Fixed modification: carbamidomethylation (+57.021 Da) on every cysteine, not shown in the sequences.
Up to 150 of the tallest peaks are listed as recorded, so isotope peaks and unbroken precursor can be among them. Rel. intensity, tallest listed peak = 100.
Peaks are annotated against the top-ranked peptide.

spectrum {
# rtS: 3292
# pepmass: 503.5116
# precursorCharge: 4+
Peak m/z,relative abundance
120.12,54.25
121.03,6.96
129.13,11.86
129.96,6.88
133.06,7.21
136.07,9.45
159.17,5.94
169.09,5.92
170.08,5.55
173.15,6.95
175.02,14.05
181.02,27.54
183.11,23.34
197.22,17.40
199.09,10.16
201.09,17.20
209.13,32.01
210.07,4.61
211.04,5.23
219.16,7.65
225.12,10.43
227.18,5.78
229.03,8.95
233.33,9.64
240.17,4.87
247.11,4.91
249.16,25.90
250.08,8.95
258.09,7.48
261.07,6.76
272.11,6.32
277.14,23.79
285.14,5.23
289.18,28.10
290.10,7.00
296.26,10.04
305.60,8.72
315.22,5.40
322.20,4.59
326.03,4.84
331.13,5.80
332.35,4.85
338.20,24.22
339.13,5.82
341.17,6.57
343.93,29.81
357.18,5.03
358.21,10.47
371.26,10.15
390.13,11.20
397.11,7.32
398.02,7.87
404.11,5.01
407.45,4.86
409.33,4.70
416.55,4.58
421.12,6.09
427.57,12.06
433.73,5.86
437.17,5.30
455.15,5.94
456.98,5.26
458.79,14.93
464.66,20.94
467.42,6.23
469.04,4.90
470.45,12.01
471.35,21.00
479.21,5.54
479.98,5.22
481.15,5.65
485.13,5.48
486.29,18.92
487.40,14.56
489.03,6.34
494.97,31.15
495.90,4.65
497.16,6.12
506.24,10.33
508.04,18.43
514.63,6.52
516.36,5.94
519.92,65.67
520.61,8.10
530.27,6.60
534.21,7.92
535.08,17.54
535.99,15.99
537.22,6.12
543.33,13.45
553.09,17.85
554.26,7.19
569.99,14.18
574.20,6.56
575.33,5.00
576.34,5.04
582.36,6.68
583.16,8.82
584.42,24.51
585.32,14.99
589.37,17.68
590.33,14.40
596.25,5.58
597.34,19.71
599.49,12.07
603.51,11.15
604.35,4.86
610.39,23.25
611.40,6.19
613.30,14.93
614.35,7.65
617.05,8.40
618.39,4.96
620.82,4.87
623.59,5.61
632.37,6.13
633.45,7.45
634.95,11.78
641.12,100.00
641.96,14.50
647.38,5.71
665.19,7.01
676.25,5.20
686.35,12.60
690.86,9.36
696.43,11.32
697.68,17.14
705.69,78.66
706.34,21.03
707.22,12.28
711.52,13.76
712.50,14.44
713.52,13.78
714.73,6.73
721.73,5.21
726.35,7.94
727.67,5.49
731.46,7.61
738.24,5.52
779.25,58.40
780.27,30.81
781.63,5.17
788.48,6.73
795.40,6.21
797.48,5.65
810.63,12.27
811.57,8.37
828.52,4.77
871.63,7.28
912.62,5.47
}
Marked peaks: y_1 175.02, y_2 289.18, y_3 404.11, y_5 589.37, y_6 686.35, y_9^2 535.08, y_10^2 584.42, y_11^2 641.12, y_12^2 705.69, y_13^2 779.25, y_13^3 519.92, b_2 227.18, b_4 455.15, b_2-H2O 209.13, b_3-H2O 338.20, a_2 199.09, Imm-F 120.12
Top hit: EPEVFELVRPEPGKDNR
Confidence: near certain, 99%
PTMs: none
Formula: C88H139N25O29
Monoisotopic mass: 2010.0171 Da
Matched intensity: 30%
Backbone bonds with an ion: 11 of 16
Protein match: Endonuclease/exonuclease/phosphatase family protein (TGME49_293190, A0A125YFF2)
Location: 183-199
Organism: Toxoplasma gondii
Stretches of unproven order: E1-P2, E3-V4, R9-E11, G13-K14

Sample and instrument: Biological source: Toxoplasma gondii. Proteolytic enzyme: trypsin. The instrument was Orbitrap Eclipse. Fragment m/z values are accurate only to about 0.5.